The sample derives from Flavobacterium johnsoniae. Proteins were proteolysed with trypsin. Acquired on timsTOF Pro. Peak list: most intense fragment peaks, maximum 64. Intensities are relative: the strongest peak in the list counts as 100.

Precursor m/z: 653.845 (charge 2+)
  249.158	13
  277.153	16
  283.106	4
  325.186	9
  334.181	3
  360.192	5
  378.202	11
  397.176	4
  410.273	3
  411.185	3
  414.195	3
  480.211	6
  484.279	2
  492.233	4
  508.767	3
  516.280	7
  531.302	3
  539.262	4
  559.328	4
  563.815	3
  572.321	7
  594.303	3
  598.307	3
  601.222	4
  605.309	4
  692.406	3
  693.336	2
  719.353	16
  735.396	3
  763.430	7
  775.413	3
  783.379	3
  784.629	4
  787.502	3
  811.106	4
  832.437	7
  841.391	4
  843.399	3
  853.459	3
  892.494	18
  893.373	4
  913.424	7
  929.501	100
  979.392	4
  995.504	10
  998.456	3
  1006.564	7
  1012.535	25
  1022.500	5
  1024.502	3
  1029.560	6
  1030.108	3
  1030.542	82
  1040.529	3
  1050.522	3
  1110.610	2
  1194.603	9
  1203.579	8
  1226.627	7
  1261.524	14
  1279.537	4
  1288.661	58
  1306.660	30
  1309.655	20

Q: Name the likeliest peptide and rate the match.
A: YLTPLNIETN(deam)K, 95%

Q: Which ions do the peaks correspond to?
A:
a2	249.158
b2	277.153
internal-PLN	325.186
b3-H2O	360.192
b3	378.202
y4	492.233
y10++	572.321
y5	605.309
y6	719.353
y7	832.437
y8	929.501
y9-H2O	1012.535
y9	1030.542

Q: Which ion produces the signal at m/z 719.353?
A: Peak m/z 719.353 -> y6: the last 6 residues (NIETNK), charge 1+.

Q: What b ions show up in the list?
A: b2 and b3.

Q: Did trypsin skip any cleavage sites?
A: None.